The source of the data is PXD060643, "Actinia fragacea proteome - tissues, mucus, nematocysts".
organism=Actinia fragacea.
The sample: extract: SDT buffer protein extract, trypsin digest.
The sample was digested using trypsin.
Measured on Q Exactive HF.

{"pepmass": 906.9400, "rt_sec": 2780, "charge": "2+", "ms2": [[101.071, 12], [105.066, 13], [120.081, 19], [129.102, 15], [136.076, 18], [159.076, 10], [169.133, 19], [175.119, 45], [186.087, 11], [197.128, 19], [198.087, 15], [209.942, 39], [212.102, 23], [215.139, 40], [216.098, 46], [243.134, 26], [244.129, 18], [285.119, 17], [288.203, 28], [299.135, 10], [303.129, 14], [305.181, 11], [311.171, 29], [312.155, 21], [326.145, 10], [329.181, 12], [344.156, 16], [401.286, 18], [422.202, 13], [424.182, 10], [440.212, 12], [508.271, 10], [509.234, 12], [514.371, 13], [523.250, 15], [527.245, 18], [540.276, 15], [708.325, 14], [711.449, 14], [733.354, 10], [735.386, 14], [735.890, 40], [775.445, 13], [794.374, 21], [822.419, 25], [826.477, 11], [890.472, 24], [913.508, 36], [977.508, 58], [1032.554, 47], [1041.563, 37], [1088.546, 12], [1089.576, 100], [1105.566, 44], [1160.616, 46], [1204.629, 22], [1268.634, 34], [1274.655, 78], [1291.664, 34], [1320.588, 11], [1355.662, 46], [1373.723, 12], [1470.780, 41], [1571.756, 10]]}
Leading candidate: ELSQSYQSDNM[+15.9949]LLIR
Estimated confidence: almost certain, 99%
Molecular formula: C76H125N21O28S
Monoisotopic mass: 1811.8724 Da
Cleavages seen: 11 of 14
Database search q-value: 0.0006
Protein: Aminopeptidase NAALADL1-like (LOC116297040, A0A6P8HXE0)
Peak labels: 175.119: y1 +R; 288.203: y2 +I; 401.286: y3 +L; 514.371: y4 +L; 775.445: y6 +NM[+15.9949]; 890.472: y7 +D; 977.508: y8 +S; 1105.566: y9 +Q; 1268.634: y10 +Y; 1355.662: y11 +S; 243.134: b2 +EL; 708.325: b6; 711.449: y6-CH4SO; 826.477: y7-CH4SO; 913.508: y8-CH4SO; 1041.563: y9-CH4SO; 1088.546: y9-NH3; 1204.629: y10-CH4SO; 1291.664: y11-CH4SO; 733.354: y12-H2O 2+; 312.155: b3-H2O; 440.212: b4-H2O; 527.245: b5-H2O; 215.139: a2; 285.119: SQS-H2O internal; 303.129: SQS internal; 311.171: LSQ-H2O internal; 329.181: LSQ internal; 101.071: imm Q; 136.076: imm Y
Likely co-fragmented peptide: GTANPVNAGPISSLTESAK/2 at m/z 907.47, with 159.076: b2; 305.181: y3; 344.156: b4; 540.276: b6; 735.386: y7; 822.419: y8; 1032.554: y10; 1089.576: y11; 1160.616: y12; 1274.655: y13; 1373.723: y14; 1470.780: y15